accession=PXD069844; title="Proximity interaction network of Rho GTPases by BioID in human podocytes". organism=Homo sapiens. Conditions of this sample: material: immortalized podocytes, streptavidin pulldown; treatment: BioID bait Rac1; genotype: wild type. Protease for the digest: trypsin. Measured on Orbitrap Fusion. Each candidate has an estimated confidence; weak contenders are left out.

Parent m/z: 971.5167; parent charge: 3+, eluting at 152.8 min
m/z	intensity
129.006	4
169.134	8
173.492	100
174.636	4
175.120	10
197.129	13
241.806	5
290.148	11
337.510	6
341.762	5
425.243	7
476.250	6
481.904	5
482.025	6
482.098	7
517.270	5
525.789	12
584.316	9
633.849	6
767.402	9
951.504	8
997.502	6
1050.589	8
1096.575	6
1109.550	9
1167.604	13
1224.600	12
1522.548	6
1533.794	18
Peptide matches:
- [+27.9949]-QILGQLDGGSVAVLPVIDSTNQYLLDR (doubtful)
Peak identities: 175.120 = y1, 290.148 = y2, 425.243 = int PVID, 767.402 = y13^2+, 997.502 = b10, 1096.575 = b11, 1109.550 = y9, 1167.604 = b12, 1224.600 = y10, 1533.794 = y13